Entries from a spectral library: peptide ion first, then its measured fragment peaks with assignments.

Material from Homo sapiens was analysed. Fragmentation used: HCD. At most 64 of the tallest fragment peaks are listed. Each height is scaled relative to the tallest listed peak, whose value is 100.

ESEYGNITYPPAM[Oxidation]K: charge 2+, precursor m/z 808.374
129.10,6 (y1-H2O);
136.08,24 (Imm-Y);
147.11,4 (y1);
155.08,2;
175.12,4;
181.06,3;
189.09,2 (a2);
199.07,7 (b2-H2O);
207.11,7;
217.08,4 (b2);
233.13,5 (internal YP-CO);
261.12,2 (internal YP);
265.12,3 (internal TY);
266.15,2 (internal PPA);
293.11,4 (internal EY);
294.15,5 (y2);
310.10,4;
310.18,2;
328.11,11 (b3-H2O);
332.19,5;
335.14,6 (internal YGN);
346.12,8 (b3);
398.24,4 (y4-CH4SO);
431.20,6;
445.18,2;
445.28,2;
448.22,2;
462.24,9 (y4);
463.18,2;
464.18,2 (internal EYGN);
471.22,2;
477.29,4;
491.18,2 (b4-H2O);
495.29,29 (y5-CH4SO);
541.28,4;
543.30,19;
548.21,4 (b5-H2O);
559.29,100 (y5);
589.30,5;
645.22,3;
658.36,4 (y6-CH4SO);
663.24,2;
699.30,2;
707.81,5;
722.36,11 (y6);
730.33,2;
750.34,2;
759.41,7 (y7-CH4SO);
775.33,8 (b7-H2O);
791.33,4;
793.36,2;
823.40,21 (y7);
841.34,2;
859.35,2;
872.49,4 (y8-CH4SO);
928.44,3;
936.49,4 (y8);
1043.56,6;
1050.53,3 (y9);
1057.46,4 (b9);
1107.55,8 (y10);
1170.56,2;
1270.62,4 (y11);
1284.63,3
Match probability: 99%